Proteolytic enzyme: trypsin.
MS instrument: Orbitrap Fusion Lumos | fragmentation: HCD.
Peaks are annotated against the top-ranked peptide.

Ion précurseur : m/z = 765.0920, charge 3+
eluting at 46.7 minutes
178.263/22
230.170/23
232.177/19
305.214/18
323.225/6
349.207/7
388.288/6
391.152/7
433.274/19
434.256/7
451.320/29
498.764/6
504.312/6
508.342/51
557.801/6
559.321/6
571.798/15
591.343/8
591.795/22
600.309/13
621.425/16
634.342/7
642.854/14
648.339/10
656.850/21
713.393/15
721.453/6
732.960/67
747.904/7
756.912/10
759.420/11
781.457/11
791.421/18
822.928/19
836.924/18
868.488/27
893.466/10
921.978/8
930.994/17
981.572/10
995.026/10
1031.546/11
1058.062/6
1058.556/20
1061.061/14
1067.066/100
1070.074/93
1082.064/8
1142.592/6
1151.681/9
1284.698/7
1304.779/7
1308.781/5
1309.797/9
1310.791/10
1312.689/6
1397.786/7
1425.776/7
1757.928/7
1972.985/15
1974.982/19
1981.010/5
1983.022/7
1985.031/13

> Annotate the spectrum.
451.320 -> y1, 508.342 -> y2, 621.425 -> y3, 781.457 -> y4, 868.488 -> y5, 981.572 -> y6, 1151.681 -> y8, 930.994 -> y14++, 433.274 -> b1, 504.312 -> b2, 591.343 -> b3, 1142.592 -> b7, 571.798 -> b7++, 600.309 -> b8++, 1312.689 -> b9, 656.850 -> b9++, 1425.776 -> b10, 713.393 -> b10++, 756.912 -> b11++, 836.924 -> b12++, 893.466 -> b13++, 921.978 -> b14++, 498.764 -> b6-NH3++, 591.795 -> b8-NH3++, 648.339 -> b9-NH3++, 747.904 -> b11-H2O++, 1284.698 -> a9, 1397.786 -> a10, 759.420 -> prec-NH3+++, 305.214 -> intact tag

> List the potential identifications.
[TMTpro]-QASHREEGILSC[Carbamidomethyl]IGK[TMTpro] (prob. 0.99)

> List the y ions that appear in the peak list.
y1, y2, y3, y4, y5, y6, y8 and y14.